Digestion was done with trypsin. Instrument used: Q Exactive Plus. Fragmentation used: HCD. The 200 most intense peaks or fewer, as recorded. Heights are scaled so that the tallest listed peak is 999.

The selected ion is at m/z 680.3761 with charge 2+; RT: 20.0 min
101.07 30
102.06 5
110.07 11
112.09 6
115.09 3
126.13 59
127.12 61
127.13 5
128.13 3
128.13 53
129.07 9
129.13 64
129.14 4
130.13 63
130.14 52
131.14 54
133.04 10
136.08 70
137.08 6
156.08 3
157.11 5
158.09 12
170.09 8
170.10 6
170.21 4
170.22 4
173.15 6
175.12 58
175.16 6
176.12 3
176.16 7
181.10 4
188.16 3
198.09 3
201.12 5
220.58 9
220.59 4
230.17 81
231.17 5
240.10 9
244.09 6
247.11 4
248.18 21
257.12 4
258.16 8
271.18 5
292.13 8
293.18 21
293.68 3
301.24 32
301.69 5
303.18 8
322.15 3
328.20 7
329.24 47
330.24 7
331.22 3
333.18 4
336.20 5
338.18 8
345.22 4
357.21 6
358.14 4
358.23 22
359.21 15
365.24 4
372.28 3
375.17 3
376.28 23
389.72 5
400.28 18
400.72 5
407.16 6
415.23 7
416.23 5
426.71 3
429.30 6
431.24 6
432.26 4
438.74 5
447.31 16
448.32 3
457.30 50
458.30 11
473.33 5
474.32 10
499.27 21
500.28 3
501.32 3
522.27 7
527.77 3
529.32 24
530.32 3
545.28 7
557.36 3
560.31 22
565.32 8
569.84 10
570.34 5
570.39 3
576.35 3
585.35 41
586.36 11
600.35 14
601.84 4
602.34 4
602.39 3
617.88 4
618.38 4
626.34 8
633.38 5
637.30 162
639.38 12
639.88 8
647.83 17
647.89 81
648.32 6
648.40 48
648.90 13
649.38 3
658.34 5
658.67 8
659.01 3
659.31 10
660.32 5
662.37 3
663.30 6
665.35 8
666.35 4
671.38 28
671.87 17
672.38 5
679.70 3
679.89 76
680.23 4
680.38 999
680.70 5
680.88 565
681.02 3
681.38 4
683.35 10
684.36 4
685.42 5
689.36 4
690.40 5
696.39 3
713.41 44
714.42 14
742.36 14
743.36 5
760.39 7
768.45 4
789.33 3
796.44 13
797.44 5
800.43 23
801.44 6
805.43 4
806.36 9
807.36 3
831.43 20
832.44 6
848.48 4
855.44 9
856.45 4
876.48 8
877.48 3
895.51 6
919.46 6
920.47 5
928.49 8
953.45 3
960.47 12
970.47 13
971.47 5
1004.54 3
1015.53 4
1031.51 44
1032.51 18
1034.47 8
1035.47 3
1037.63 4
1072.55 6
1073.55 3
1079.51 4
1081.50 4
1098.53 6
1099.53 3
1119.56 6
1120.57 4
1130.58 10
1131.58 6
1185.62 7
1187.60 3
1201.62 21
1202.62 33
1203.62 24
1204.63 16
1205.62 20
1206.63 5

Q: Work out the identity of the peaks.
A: 175.12 (y1); 345.22 (y3); 432.26 (y4); 560.31 (y5); 689.36 (y6); 760.39 (y7); 831.43 (y8); 960.47 (y9); 1031.51 (y10); 329.24 (b1); 400.28 (b2); 529.32 (b3); 600.35 (b4); 800.43 (b6); 928.49 (b7); 1015.53 (b8); 1072.55 (b9); 1185.62 (b10); 157.11 (y1-H2O); 158.09 (y1-NH3); 271.18 (y2-NH3); 328.20 (y3-NH3); 415.23 (y4-NH3); 301.24 (a1); 372.28 (a2); 501.32 (a3); 680.38 (parent++); 101.07 (immonium Q); 102.06 (immonium E); 112.09 (immonium R-NH3); 230.17 (cleaved tag); 126.13 (tag reporter); 127.12 (tag reporter); 127.13 (tag reporter); 128.13 (tag reporter); 128.13 (tag reporter); 129.13 (tag reporter); 129.14 (tag reporter); 130.13 (tag reporter); 130.14 (tag reporter); 131.14 (tag reporter); 176.12 (y1 13C); 231.17 (cleaved tag 13C); 530.32 (b3 13C); 680.88 (parent++ 13C); 681.38 (parent++ 13C2); 801.44 (b6 13C); 832.44 (y8 13C); 1032.51 (y10 13C); 1073.55 (b9 13C)

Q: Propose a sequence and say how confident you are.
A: (tmt)-VAEAAEQSGLR - 0.99

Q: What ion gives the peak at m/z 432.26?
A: That peak, m/z 432.26, is y4: the last 4 residues (SGLR), charge 1+.

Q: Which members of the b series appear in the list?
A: b1, b2, b3, b4, b6, b7, b8, b9 and b10.